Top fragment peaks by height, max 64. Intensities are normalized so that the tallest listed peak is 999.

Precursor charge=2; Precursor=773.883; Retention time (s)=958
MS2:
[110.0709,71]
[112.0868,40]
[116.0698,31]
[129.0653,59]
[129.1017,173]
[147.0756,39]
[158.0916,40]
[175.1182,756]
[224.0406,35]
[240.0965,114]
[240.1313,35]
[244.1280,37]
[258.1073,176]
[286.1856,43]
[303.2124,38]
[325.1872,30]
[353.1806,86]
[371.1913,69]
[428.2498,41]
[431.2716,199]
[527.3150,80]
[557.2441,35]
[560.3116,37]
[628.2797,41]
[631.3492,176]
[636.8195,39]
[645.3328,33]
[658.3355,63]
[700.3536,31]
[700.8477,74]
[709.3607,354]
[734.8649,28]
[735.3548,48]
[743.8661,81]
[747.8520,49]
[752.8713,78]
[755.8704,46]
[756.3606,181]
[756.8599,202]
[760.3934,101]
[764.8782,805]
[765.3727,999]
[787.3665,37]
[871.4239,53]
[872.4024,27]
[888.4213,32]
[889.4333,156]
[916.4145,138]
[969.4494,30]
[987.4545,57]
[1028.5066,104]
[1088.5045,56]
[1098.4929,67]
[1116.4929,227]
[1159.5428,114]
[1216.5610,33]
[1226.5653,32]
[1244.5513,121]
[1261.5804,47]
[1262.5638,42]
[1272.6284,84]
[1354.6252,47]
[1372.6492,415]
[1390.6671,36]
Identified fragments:
112.09 → imm. R-NH3
158.09 → y1-NH3
175.12 → y1
240.10 → b2-H2O
258.11 → b2
286.19 → y2-NH3
303.21 → y2
353.18 → b3-H2O
371.19 → b3
431.27 → y3
560.31 → y4
631.35 → y5
636.82 → y10-NH3^2+
645.33 → y10^2+
658.34 → b5
700.35 → y11-H2O^2+
700.85 → y11-NH3^2+
709.36 → y11^2+
760.39 → y6
764.88 → precursor-H2O^2+
765.37 → precursor-NH3^2+
787.37 → b6
871.42 → y7-H2O
872.40 → y7-NH3
888.42 → a7
889.43 → y7
916.41 → b7
969.45 → b8-H2O
987.45 → b8
1028.51 → y8-NH3
1088.50 → a9
1098.49 → b9-H2O
1116.49 → b9
1159.54 → y9-NH3
1216.56 → a10
1244.55 → b10
1272.63 → y10-NH3
1354.63 → b11-H2O
1372.65 → b11
First choice: EQLMREEAEQKR
Probability: 99%
Modified residues: none | Formula: C62H107N21O23S | Monoisotopic mass: 1545.7569 Da | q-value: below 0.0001 | Precursor neutral mass: 1545.751 Da

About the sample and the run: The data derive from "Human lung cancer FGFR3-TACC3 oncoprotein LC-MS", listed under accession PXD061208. Organism(s): Homo sapiens. Conditions of this sample: strain: A549; material: cell lysate immunoprecipitate; genotype: FGFR3 overexpression; extract: anti-FLAG immunoprecipitation. For digestion, trypsin was used. Precursors were fragmented using HCD; instrument: Orbitrap Exploris 480.